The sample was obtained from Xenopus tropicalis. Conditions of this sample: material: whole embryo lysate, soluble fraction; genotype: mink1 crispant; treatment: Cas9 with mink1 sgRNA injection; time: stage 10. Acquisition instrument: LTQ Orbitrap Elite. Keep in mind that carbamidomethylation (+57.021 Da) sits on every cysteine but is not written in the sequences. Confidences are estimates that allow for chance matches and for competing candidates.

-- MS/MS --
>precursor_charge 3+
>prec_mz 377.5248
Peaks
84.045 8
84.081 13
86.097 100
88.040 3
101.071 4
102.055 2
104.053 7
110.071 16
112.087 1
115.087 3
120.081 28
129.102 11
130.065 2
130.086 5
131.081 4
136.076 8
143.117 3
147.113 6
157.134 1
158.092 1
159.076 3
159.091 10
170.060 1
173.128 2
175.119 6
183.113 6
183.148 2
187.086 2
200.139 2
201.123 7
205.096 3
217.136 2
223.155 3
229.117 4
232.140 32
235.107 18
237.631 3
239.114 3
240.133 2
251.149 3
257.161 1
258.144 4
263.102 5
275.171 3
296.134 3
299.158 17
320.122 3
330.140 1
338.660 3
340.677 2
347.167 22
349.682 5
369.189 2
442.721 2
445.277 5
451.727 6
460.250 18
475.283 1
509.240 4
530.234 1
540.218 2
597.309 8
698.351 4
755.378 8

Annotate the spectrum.
y1 175.119
y2 232.140
y3 347.167
y4 460.250
y5 597.309
y5++ 299.158
y6 698.351
y6++ 349.682
y7 755.378
y8++ 451.727
y9++ 509.240
b2 229.117
y1-NH3 158.092
y3-NH3 330.140
y6-H2O++ 340.677
y7-H2O++ 369.189
y8-H2O++ 442.721
a2 201.123
internal-GT-CO 131.081
internal-GT 159.076
internal-FG 205.096
internal-HI-CO 223.155
internal-DF-CO 235.107
internal-TH 239.114
internal-HI 251.149
internal-DF 263.102
internal-GTH 296.134
internal-DFG 320.122
immonium L/I 86.097
immonium D 88.040
immonium H 110.071
immonium R-NH3 112.087
immonium F 120.081

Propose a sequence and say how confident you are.
1) IDFGTHIN(deam)GR, very high

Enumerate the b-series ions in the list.
b2.

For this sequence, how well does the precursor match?
theoretical_mz=377.5245; error=+0.8 ppm.

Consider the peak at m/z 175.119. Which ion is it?
Ion: y1. m/z: 175.119. Corresponds to the last residue (R), charge 1+.